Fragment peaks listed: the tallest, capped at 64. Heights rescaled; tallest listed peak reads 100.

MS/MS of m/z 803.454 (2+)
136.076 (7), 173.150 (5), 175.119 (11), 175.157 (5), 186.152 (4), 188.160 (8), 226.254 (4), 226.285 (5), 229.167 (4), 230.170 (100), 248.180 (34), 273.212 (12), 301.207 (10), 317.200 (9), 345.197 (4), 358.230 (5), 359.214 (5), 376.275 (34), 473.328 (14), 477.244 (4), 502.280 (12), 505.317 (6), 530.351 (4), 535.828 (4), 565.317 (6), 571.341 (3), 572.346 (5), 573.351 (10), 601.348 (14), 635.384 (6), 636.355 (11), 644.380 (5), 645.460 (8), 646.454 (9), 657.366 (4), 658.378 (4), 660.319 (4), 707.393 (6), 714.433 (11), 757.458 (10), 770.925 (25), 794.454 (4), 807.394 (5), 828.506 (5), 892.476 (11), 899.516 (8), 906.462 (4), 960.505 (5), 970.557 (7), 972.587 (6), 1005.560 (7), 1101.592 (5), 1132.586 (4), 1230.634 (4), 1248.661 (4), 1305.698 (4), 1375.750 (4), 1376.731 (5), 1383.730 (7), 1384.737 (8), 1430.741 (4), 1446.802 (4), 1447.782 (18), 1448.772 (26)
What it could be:
#1 (tmt)-AGGSVLGQAMEK(tmt)	99%
Modifications: a TMT 6/10/11-plex tag on the N-terminus and a TMT 6/10/11-plex tag on K12 | Monoisotopic mass: 1604.8962 Da | Intensity explained: 46% | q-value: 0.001 | Protein's organism: Homo sapiens | Measured neutral mass: 1604.893 Da | Residues the ladder does not order: G3-S4, G7-Q8
Ions assigned:
136.076 7 unassigned
173.150 5 unassigned
175.119 11 unassigned
175.157 5 unassigned
186.152 4 unassigned
188.160 8 unassigned
226.254 4 unassigned
226.285 5 unassigned
229.167 4 unassigned
230.170 100 whole tag
248.180 34 unassigned
273.212 12 a(1)
301.207 10 b(1)
317.200 9 unassigned
345.197 4 unassigned
358.230 5 b(2)
359.214 5 unassigned
376.275 34 y(1)
473.328 14 unassigned
477.244 4 unassigned
502.280 12 b(4)
505.317 6 y(2)
530.351 4 unassigned
535.828 4 unassigned
565.317 6 unassigned
571.341 3 unassigned
572.346 5 unassigned
573.351 10 a(5)
601.348 14 b(5)
635.384 6 unassigned
636.355 11 y(3)
644.380 5 unassigned
645.460 8 unassigned
646.454 9 unassigned
657.366 4 unassigned
658.378 4 unassigned
660.319 4 unassigned
707.393 6 y(4)
714.433 11 b(6)
757.458 10 unassigned
770.925 25 unassigned
794.454 4 p-H2O 2+
807.394 5 unassigned
828.506 5 unassigned
892.476 11 y(6)
899.516 8 b(8)
906.462 4 unassigned
960.505 5 unassigned
970.557 7 b(9)
972.587 6 unassigned
1005.560 7 y(7)
1101.592 5 b(10)
1132.586 4 unassigned
1230.634 4 b(11)
1248.661 4 unassigned
1305.698 4 y(11)
1375.750 4 unassigned
1376.731 5 unassigned
1383.730 7 unassigned
1384.737 8 unassigned
1430.741 4 unassigned
1446.802 4 unassigned
1447.782 18 unassigned
1448.772 26 unassigned

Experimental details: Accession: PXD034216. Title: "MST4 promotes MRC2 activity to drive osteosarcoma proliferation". Sample from Homo sapiens. Recorded for this sample: strain: SaOS-2; material: osteosarcoma cells; tmt mix: MST4 overexpression and empty vector control, three replicates each. Peptides were produced with trypsin as the protease. The instrument was Orbitrap Fusion, and the fragmentation method was HCD.